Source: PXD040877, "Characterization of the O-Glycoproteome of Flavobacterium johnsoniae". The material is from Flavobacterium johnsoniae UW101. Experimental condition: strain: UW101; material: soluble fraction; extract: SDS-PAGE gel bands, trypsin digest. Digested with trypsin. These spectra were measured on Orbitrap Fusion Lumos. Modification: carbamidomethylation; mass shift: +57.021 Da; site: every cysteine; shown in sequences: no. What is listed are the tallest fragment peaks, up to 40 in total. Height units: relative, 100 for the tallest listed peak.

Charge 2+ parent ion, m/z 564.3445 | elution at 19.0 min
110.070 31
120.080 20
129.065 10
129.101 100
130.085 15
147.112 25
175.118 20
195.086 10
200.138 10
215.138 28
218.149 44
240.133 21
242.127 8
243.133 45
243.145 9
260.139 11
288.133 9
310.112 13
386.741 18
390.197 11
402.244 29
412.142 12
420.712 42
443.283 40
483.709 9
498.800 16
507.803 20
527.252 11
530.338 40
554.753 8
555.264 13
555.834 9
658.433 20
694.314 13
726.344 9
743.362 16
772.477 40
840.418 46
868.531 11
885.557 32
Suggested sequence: IEINKKGAVR
Probability: 99%
Elemental formula: C49H90N16O14 | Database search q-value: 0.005 | Protein: Large ribosomal subunit protein bL19 (rplS, A5FHV5) | Protein positions: 85-94 | Observed mass: 1126.674 Da | Residues whose order the peaks leave open: G7-V9
Matched peaks:
110.070 31 ?
120.080 20 ?
129.065 10 int GA
129.101 100 ?
130.085 15 ?
147.112 25 ?
175.118 20 y1
195.086 10 ?
200.138 10 ?
215.138 28 a2
218.149 44 ?
240.133 21 ?
242.127 8 ?
243.133 45 b2
243.145 9 int NK
260.139 11 ?
288.133 9 ?
310.112 13 ?
386.741 18 y7++
390.197 11 ?
402.244 29 y4
412.142 12 ?
420.712 42 ?
443.283 40 y8++
483.709 9 ?
498.800 16 y9-H2O++
507.803 20 y9++
527.252 11 ?
530.338 40 y5
554.753 8 ?
555.264 13 ?
555.834 9 prec-NH3++
658.433 20 y6
694.314 13 ?
726.344 9 ?
743.362 16 ?
772.477 40 y7
840.418 46 ?
868.531 11 y8-NH3
885.557 32 y8